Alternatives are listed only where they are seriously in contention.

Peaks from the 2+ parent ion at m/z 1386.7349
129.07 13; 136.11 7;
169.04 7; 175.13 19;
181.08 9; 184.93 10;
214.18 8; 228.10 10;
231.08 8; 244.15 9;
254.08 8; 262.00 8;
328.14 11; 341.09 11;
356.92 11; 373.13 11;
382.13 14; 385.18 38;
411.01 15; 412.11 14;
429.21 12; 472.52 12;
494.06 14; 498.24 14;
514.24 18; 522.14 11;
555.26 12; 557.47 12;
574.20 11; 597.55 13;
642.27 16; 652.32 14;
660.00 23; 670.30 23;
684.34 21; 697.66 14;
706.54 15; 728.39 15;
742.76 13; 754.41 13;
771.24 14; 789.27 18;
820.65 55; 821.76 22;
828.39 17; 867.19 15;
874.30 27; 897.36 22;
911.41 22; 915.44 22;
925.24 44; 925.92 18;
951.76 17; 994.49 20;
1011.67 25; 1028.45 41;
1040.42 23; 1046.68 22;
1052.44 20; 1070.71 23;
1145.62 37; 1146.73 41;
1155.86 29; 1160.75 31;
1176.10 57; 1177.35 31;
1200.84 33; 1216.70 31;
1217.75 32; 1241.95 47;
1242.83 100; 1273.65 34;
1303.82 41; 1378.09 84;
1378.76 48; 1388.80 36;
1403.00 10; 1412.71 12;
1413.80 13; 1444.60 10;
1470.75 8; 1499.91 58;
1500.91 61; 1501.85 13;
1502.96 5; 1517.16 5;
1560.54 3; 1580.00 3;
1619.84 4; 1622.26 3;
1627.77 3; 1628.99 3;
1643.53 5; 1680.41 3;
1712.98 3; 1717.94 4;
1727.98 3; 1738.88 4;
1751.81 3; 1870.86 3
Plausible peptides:
1) PTETLQTGSMVKPVSPAGTFTSAVPLR, probability 0.99
Mods: none
Monoisotopic mass: 2771.4528 Da
Mass error: +0.9 ppm
Matched intensity: 30%
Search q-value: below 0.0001
Protein match: Protein FAM110B (Fam110b, Q8C739)
Position in protein: 2-28
Observed mass: 2771.455 Da
Peak annotations: 175.13 y1; 181.08 b2-H2O; 328.14 b3; 385.18 y3; 429.21 b4; 514.24 a5; 555.26 y5; 652.32 b6-H2O or y13²⁺; 670.30 b6; 754.41 b7-NH3; 828.39 b8; 915.44 b9; 1028.45 b10-H2O; 1145.62 b11; 1216.70 y12; 1273.65 b12; 1303.82 y13; 1378.09 p-H2O²⁺; 1499.91 y15; 1500.91 y15 13C

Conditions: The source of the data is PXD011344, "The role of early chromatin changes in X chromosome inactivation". Sample from Mus musculus. Conditions of this sample: strain: TX1072 female embryonic stem cell line or derived clone; material: embryonic stem cell nuclear extract; extract: anti-FLAG immunoprecipitation, on-bead digest. The digest was prepared with trypsin. Fragment spectra were generated by HCD and measured on Orbitrap Fusion. MS2 resolution: low (0.5 m/z tolerance).